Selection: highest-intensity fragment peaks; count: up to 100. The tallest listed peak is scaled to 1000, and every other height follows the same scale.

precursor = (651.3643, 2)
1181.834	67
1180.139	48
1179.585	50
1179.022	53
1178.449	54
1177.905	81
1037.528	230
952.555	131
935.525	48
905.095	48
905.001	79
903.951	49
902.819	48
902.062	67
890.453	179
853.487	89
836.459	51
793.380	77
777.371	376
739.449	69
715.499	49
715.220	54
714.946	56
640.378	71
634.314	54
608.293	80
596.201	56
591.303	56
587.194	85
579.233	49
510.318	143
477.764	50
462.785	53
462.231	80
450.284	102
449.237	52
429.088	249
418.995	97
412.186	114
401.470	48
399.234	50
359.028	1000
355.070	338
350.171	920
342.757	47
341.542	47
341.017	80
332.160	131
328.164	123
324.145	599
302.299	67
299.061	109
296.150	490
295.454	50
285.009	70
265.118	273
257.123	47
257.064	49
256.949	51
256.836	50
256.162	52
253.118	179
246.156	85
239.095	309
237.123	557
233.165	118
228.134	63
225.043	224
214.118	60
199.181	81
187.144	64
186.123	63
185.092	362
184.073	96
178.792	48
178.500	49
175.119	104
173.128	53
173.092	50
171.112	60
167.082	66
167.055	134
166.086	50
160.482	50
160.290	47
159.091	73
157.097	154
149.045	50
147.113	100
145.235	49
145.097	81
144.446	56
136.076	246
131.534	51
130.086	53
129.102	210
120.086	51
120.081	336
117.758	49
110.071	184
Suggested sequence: VGK(+114.04)QIVNVPSF 0.99
Modifications: a diglycine remnant of ubiquitin on K3
Calculated monoisotopic mass: 1300.7139 Da
Bonds covered: 8 of 10
Protein: 40s ribosomal protein s9 (A0A0F7SN08)
Position in protein: 136-146
Taxon: Phaffia rhodozyma
Termini: one end was not made by the enzyme
Residues the ladder does not order: V1-G2, Q4-I5
Annotation: y3 = 350.171; imm(F) = 120.081; a2 = 129.102; y2 = 253.118; b2 = 157.097; b8 = 952.555; y3-H2O = 332.160; b7 = 853.487; b5 = 640.378; b6 = 739.449; y4 = 449.237; b7-NH3 = 836.459; y1 = 166.086; b3 = 399.234; b8-NH3 = 935.525

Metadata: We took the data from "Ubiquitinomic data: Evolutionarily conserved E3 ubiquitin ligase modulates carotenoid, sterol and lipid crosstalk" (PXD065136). Sample organism: Phaffia rhodozyma. Recorded for this sample: strain: CBS 6938; genotype: wild type; material: cells; time: 12 h culture; extract: K-ε-GG ubiquitin remnant peptide enrichment. The proteins had been digested by trypsin. The measurements used Q Exactive HF-X as the mass spectrometer and HCD for fragmentation.